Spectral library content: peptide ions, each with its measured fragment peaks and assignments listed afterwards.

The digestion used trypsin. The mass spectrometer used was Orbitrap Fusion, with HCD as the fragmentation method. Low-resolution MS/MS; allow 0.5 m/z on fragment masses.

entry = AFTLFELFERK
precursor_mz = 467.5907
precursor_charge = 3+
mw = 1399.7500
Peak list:
• 120.18;62 immonium F
• 121.14;12
• 129.11;8 y_1-18
• 130.02;11 y_1-17
• 187.10;100
• 191.07;100 a_2
• 215.07;42
• 219.03;23 b_2
• 233.16;18
• 234.15;19
• 249.07;18
• 277.12;21
• 300.19;8
• 303.19;15 y_2
• 304.12;6
• 317.05;11
• 344.11;8
• 390.17;14
• 414.30;6 y_3-18
• 432.25;17 y_3
• 451.14;12
• 484.85;29 y_7^2
• 541.38;15 y_8^2
• 559.31;13
• 579.28;45 y_4
• 580.26;10
• 591.82;20 y_9^2
• 596.88;11
• 656.40;6 y_10-18^2
• 672.36;10
• 675.26;5 y_5-17
• 691.45;6
• 692.31;42 y_5
• 693.24;25 y_5 M+1
• 704.53;1
• 710.33;1
• 730.52;1
• 733.38;3
• 770.75;1
• 786.57;3
• 803.39;7 y_6-18
• 804.32;6
• 821.38;47 y_6
• 822.33;21
• 840.27;4
• 841.35;4
• 932.41;2
• 950.39;2
• 951.38;3
• 968.43;61 y_7
• 969.39;42
• 970.54;2
• 1023.47;2
• 1036.53;3
• 1054.73;1
• 1064.49;3 y_8-17
• 1081.56;8 y_8
• 1082.68;3 y_8 M+1
• 1182.78;3
• 1193.55;1
END
Confidence in the match: high, 99%

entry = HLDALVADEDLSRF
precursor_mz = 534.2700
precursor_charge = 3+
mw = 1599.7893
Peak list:
• 120.15;9 immonium F
• 129.06;19
• 147.20;10
• 166.07;9 y_1
• 173.11;21
• 187.16;15
• 201.11;11
• 217.12;11
• 227.12;8
• 245.06;14
• 251.11;18 b_2
• 294.20;10
• 304.05;17 y_2-18
• 322.14;9 y_2
• 325.27;5 b_6^2
• 348.16;7 b_3-18
• 360.19;8
• 366.14;9 b_3
• 409.22;39 y_3
• 410.18;7 y_3 M+1
• 433.41;24
• 434.24;12
• 437.20;36 b_4
• 438.18;8 b_4 M+1
• 522.27;55 y_4
• 523.27;13 y_4 M+1
• 550.25;100 b_5
• 551.26;25 b_5 M+1
• 620.25;5 y_5-17
• 621.32;13 a_6
• 637.28;54 y_5
• 638.25;15 y_5 M+1
• 649.31;52 b_6
• 650.23;16 b_6 M+1
• 720.33;13 b_7
• 748.27;10 y_6-18
• 764.28;7
• 765.31;9
• 766.32;32 y_6
• 767.31;11 y_6 M+1
• 835.33;14 b_8
• 836.35;6 b_8 M+1
• 865.43;8
• 866.40;7
• 881.33;39 y_7
• 882.39;15 y_7 M+1
• 921.32;5
• 934.35;6 y_8-18
• 935.39;3
• 952.35;34 y_8
• 953.39;14 y_8 M+1
• 954.35;3
• 1051.39;3 y_9
• 1052.48;2 y_9 M+1
• 1061.41;1 b_10-18
• 1079.44;6 b_10
• 1080.37;3 b_10 M+1
• 1185.53;2
• 1186.48;1
END
Confidence in the match: high, 99%

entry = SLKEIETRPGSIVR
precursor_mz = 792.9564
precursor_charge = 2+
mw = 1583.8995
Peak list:
• 129.07;32
• 157.12;3 y_1-18
• 173.11;7 a_2
• 175.10;50 y_1
• 195.08;4
• 201.22;3 b_2
• 235.19;2
• 240.14;5
• 272.07;2
• 274.27;2 y_2
• 329.24;4 b_3
• 371.30;3
• 374.81;3
• 387.37;4 y_3
• 440.25;5 b_4-18
• 443.23;20 y_8^2
• 443.98;5
• 458.25;19 b_4
• 500.37;4
• 508.03;4
• 554.40;4 b_5-17
• 564.46;38 y_10^2
• 571.36;6 b_5
• 599.50;4
• 628.41;28 y_6
• 629.34;10 y_6 M+1
• 634.59;7
• 675.58;4
• 684.51;14
• 693.20;5
• 700.33;14 b_6
• 771.07;16
• 772.01;13
• 775.48;10
• 784.36;100
• 801.07;2
• 825.46;3
• 840.48;3
• 868.40;8 y_8-17
• 885.52;18 y_8
• 886.44;6 y_8 M+1
• 940.50;4 b_8-17
• 941.49;4
• 957.49;17 b_8
• 958.44;7 b_8 M+1
• 997.46;13 y_9-17
• 998.43;6 y_9-17 M+1
• 1004.11;3
• 1107.42;4
• 1110.60;12 y_10-17
• 1111.56;6 b_10
• 1127.67;4 y_10
• 1196.66;4
• 1198.68;3 b_11
• 1239.67;12 y_11-17
• 1240.62;6 y_11-17 M+1
• 1256.61;3 y_11
• 1311.61;3 b_12
• 1367.78;4 y_12-17
• 1382.73;7 a_13
• 1383.72;4
• 1410.74;24 b_13
• 1411.79;13 b_13 M+1
• 1428.75;5
END
Confidence in the match: high, 99%

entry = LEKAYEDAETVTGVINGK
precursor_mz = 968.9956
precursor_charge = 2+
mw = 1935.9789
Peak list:
• 129.17;7 y_1-18
• 133.09;43
• 136.12;30 immonium Y
• 147.21;6 y_1
• 177.08;21
• 187.09;11 y_2-17
• 204.13;19 y_2
• 207.10;87
• 235.07;68
• 258.14;8
• 283.20;8
• 293.12;10
• 301.13;8 y_3-17
• 316.13;11
• 318.12;46 y_3
• 364.09;17
• 371.20;52 b_3
• 387.22;13
• 408.13;15
• 431.25;51 y_4
• 432.16;10 y_4 M+1
• 479.12;18
• 498.20;7
• 522.25;11
• 530.30;11 y_5
• 550.15;19
• 587.29;50 y_6
• 588.23;13
• 598.46;16
• 634.28;7
• 648.89;9
• 679.18;15
• 680.25;7
• 688.35;100 y_7
• 689.33;21 y_7 M+1
• 704.33;11 b_13^2
• 705.32;9
• 762.23;14
• 780.07;12
• 787.39;48 y_8
• 788.47;14 y_8 M+1
• 833.34;9
• 845.49;10
• 861.33;19
• 888.46;80 y_9
• 889.41;26 y_9 M+1
• 897.77;17
• 962.36;6
• 980.39;8
• 981.49;7
• 1000.44;8 y_10-17
• 1017.51;59 y_10
• 1018.56;24 y_10 M+1
• 1088.52;37 y_11
• 1089.52;15 y_11 M+1
• 1118.49;6
• 1203.54;52 y_12
• 1204.54;23 y_12 M+1
• 1314.69;10 y_13-18
• 1315.65;6
• 1332.60;32 y_13
• 1333.66;19 y_13 M+1
• 1566.70;69 y_15
• 1567.67;34 y_15 M+1
END
Confidence in the match: high, 99%